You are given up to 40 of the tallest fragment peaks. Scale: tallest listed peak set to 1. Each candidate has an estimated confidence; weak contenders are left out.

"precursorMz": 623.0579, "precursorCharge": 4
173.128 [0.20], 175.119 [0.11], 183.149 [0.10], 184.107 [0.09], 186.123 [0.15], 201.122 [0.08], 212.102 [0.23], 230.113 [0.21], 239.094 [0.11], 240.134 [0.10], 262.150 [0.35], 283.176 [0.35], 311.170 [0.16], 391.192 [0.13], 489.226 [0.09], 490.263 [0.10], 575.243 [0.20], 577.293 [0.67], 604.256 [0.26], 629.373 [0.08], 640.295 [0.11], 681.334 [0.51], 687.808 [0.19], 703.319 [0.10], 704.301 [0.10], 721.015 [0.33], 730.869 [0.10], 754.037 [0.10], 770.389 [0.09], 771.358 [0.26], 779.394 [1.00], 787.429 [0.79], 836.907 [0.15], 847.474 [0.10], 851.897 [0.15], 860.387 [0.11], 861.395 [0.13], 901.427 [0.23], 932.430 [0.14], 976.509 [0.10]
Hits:
* AGTVSSGKEDPVSSREDPISVESR (confidence 0.99)
Chemical formula: C101H169N31O42
Monoisotopic mass: 2488.2041 Da
Matched intensity: 69%
Protein match: G protein-regulated inducer of neurite outgrowth 1 (GPRIN1, H9FPJ5)
Location: 448-471
Stretches of unproven order: A1-T3, S5-K8, S13-D17, P18-I19
Ion assignments:
175.119 y1
262.150 y2
391.192 y3
490.263 y4
577.293 y5
787.429 y7
681.334 y12^2
730.869 y13^2
779.394 y14^2
836.907 y15^2
901.427 y16^2
721.015 y20^3
754.037 y21^3
230.113 b3
932.430 b10
851.897 b17^2
212.102 b3-H2O
311.170 b4-H2O
173.128 TV-CO internal
186.123 GK internal
201.122 TV internal

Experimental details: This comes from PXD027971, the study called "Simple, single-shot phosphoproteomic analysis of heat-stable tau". The study covers Macaca mulatta and Rattus norvegicus. The sample: material: dorsolateral prefrontal cortex; time: 19.5 years of age; age group: aged, low tau phosphorylation; extract: heat-stable fraction, total lysate (unenriched). Proteins were digested with trypsin. MS instrument: Q Exactive.